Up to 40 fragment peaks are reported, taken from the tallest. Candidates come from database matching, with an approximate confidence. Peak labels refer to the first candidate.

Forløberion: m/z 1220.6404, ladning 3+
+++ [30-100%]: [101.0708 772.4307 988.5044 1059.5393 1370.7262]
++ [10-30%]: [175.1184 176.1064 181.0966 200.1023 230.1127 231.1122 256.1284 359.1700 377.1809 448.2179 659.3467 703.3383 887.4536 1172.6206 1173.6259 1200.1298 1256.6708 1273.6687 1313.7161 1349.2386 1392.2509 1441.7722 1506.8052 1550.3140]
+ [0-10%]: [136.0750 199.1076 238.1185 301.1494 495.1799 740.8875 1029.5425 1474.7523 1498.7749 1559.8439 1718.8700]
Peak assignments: 101.0708 imm. Q; 136.0750 imm. Y; 175.1184 y1; 181.0966 int PT-18; 199.1076 int PT; 200.1023 int QA; 230.1127 int TQ; 231.1122 b2-18; 238.1185 int PSA-18; 256.1284 int PSA; 301.1494 int TQA; 359.1700 b3-18; 377.1809 b3; 448.2179 b4; 659.3467 y6; 740.8875 y14-18^2; 772.4307 y7; 887.4536 y8; 988.5044 y9; 1059.5393 y10; 1172.6206 y11; 1173.6259 y11 isotope; 1200.1298 y23^2; 1256.6708 y24^2; 1273.6687 y12; 1370.7262 y13; 1392.2509 y27^2; 1441.7722 y28^2; 1474.7523 b14; 1498.7749 y14; 1718.8700 y16
Best match: FTQANSEVSALLGRIPSAVGYQPTLATDLGGLQER, 0.99
PTMs: none; Monoisotopic mass: 3658.8955 Da; Error: +1.1 ppm; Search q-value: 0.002; Precursor neutral mass: 3658.899 Da; Order not shown by the fragments: F1-Q3, N5-E7, S9-L11, G13-R14, I15-V19, G20-Y21, G30-E34

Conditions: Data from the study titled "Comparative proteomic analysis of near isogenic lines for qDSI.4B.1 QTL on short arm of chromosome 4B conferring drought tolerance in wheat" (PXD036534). In terms of species, the sample is from Triticum aestivum. Recorded for this sample: strain: near-isogenic line pair qDSI.4B.1-8; material: flag leaf; time: 7 days after anthesis; fraction: 8. Enzyme used for proteolysis: trypsin. Instrument for these spectra: Q Exactive HF.